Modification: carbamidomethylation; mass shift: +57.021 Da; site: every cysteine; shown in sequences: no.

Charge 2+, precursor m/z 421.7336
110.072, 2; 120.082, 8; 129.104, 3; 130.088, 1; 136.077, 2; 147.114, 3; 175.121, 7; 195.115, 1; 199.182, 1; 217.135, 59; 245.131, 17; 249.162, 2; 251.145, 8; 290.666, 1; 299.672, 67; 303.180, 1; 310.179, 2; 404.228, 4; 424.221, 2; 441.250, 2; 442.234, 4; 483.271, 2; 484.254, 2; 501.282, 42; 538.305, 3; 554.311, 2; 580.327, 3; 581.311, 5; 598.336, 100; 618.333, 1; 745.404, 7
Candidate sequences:
  PFPPTQR 0.99
Modifications: none
Monoisotopic mass: 841.4446 Da
Cleavages seen: 6 of 6
Species: Homo sapiens
Observed mass: 841.453 Da
Fragment annotation: 175.12: y1, 303.18: y2, 404.23: y3, 501.28: y4, 251.15: y4^2, 598.34: y5, 299.67: y5^2, 745.40: y6, 245.13: b2, 483.27: y4-H2O, 484.25: y4-NH3, 580.33: y5-H2O, 581.31: y5-NH3, 290.67: y5-H2O^2, 217.14: a2, 195.12: PP internal, 424.22: PPTQ internal, 120.08: immonium F

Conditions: This one is from Homo sapiens. Precursor fragmentation: HCD.